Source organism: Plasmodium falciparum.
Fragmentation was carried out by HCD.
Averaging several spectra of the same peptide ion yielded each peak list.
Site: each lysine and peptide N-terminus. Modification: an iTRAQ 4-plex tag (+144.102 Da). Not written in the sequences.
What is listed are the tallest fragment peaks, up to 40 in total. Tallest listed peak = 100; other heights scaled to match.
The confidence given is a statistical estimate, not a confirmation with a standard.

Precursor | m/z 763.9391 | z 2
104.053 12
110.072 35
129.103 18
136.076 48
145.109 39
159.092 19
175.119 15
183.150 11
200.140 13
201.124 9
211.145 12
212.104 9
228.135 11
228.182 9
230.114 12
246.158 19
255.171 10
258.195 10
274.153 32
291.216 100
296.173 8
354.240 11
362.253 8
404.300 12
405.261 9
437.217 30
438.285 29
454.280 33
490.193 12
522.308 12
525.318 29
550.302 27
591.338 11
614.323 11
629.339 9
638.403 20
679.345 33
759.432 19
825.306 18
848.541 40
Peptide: EYLEPILSFK (prob. 0.99)
Elemental formula: C68[13C]6H115N13[15N]2O19; Explained intensity: 59%; Bond coverage: 8 of 9
Ions assigned: y1 291.216; y2 438.285; y3 525.318; y4 638.403; y6 848.541; b1 274.153; b2 437.217; b3 550.302; b4 679.345; a1 246.158; a3 522.308; internal-PI-CO 183.150; internal-LS 201.124; internal-PI 211.145; Y immonium 136.076; whole tag 145.109